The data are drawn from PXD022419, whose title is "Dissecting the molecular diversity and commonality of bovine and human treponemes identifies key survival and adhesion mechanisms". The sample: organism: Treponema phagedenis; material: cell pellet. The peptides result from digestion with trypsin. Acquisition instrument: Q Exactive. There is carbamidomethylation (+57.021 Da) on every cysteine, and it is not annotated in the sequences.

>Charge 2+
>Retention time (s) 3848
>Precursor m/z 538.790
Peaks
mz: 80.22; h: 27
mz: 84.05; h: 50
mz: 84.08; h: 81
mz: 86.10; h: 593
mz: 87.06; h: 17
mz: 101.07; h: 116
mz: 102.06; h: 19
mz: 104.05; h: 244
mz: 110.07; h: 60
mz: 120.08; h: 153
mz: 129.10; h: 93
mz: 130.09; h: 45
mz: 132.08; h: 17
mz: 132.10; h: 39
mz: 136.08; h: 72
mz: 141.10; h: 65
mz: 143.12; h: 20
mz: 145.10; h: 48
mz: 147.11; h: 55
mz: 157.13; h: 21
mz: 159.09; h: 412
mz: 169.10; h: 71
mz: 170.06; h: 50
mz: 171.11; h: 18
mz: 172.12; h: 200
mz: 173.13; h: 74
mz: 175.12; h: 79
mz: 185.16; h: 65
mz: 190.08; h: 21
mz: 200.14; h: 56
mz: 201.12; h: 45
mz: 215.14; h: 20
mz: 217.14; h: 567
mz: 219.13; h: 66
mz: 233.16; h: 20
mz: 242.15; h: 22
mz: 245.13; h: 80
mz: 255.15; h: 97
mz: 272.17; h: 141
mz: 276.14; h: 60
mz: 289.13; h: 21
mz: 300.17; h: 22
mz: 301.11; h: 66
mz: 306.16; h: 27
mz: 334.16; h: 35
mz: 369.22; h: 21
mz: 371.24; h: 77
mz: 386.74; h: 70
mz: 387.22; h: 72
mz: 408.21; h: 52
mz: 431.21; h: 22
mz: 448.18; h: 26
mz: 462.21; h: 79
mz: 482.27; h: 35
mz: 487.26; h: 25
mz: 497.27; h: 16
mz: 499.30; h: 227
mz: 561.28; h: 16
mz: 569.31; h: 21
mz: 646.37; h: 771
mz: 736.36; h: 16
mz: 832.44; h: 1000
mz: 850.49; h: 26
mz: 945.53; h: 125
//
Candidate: MLWFQVPR
Estimated confidence: 99%
Mods: none
Chemical formula: C52H77N13O10S
Theoretical neutral mass: 1075.5637 Da
Share of listed intensity explained: 74%
Bonds covered: 7 of 7
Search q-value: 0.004
Precursor neutral mass: 1075.565 Da
Specificity: one end was not made by the enzyme
Order not fixed by the main ion series: none
Annotation: y1 175.12, y2 272.17, y3 371.24, y4 499.30, y5 646.37, y6 832.44, y7 945.53, b2 245.13, b3 431.21, y2-NH3 255.15, y4-NH3 482.27, y6-NH3++ 408.21, a2 217.14, internal FQ 276.14, internal LW 300.17, internal WF-CO 306.16, internal WF 334.16, internal WFQ 462.21, immonium Q-NH3 84.05, immonium L/I 86.10, immonium Q 101.07, immonium M 104.05, immonium F 120.08, immonium W 159.09